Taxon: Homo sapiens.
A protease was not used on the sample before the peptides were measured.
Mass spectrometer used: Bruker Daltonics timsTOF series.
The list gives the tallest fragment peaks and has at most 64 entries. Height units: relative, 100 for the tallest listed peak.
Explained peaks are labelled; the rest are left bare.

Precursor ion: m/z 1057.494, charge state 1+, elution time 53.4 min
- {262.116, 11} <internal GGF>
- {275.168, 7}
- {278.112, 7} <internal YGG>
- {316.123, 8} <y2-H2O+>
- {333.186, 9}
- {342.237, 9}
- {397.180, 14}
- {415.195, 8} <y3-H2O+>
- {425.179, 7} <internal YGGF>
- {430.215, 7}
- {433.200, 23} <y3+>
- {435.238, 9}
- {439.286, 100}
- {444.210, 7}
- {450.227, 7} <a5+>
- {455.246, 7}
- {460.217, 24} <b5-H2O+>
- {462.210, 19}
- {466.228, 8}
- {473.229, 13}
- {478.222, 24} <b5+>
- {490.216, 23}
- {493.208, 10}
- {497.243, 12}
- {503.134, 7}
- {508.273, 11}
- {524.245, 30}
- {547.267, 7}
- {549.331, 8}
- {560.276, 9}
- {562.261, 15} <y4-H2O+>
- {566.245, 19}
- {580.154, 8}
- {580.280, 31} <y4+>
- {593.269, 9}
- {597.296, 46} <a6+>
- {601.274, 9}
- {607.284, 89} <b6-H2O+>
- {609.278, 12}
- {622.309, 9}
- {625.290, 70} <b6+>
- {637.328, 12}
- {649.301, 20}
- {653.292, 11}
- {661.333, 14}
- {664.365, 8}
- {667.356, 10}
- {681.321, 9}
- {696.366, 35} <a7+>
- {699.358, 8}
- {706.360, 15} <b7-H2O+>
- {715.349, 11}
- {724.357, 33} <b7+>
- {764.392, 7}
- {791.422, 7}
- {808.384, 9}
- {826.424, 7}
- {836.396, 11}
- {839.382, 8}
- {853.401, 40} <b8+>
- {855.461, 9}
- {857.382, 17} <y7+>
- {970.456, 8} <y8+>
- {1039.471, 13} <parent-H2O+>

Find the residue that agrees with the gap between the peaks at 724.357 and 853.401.
With a residue mass of 129.043, glutamate (E) matches the gap of 129.044.

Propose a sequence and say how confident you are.
SLYGGFVEW - 99%

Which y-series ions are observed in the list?
y3, y4, y7 and y8.

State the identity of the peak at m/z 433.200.
Peak m/z 433.200 -> y3+: the last 3 residues (VEW), charge 1+.

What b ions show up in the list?
b5, b6, b7 and b8.

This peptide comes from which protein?
Diphosphomevalonate decarboxylase (MVD, P53602), residues 162 to 170.